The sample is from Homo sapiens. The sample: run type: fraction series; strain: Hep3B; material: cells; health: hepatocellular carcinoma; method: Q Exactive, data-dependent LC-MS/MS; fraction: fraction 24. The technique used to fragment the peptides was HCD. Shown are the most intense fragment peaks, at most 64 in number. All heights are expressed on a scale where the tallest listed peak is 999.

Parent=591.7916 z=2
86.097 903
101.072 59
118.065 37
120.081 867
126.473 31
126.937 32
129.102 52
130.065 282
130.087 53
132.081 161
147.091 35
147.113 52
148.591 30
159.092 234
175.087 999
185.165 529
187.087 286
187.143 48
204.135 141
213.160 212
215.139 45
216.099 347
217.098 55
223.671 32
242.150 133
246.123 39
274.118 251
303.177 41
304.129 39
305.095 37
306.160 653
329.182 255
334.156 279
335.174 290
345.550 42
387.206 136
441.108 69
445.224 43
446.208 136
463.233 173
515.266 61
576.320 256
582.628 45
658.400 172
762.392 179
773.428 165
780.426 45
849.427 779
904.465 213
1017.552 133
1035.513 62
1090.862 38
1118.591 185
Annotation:
| m/z | ion |
|---|---|
| 86.097 | imm. L/I |
| 101.072 | imm. Q |
| 120.081 | imm. F |
| 129.102 | y1-H2O |
| 130.087 | y1-NH3 |
| 147.113 | y1 |
| 159.092 | imm. W |
| 204.135 | y2 |
| 242.150 | internal-LQ |
| 246.123 | internal-WS-CO |
| 274.118 | internal-WS |
| 306.160 | a2 |
| 334.156 | b2 |
| 335.174 | y3 |
| 387.206 | internal-SWL |
| 445.224 | y4-H2O |
| 446.208 | y4-NH3 |
| 463.233 | y4 |
| 576.320 | y5 |
| 762.392 | y6 |
| 849.427 | y7 |
| 1035.513 | y8 |
Sequence: FWSWLQMGK, secure
Modifications: none; Molecular formula: C58H79N13O12S; Monoisotopic mass: 1181.5692 Da; Precursor error: -0.5 ppm; Cleavages seen: 8 of 8; Protein: Dolichyl-phosphate beta-glucosyltransferase (ALG5, Q9Y673); Order not fixed by the main ion series: none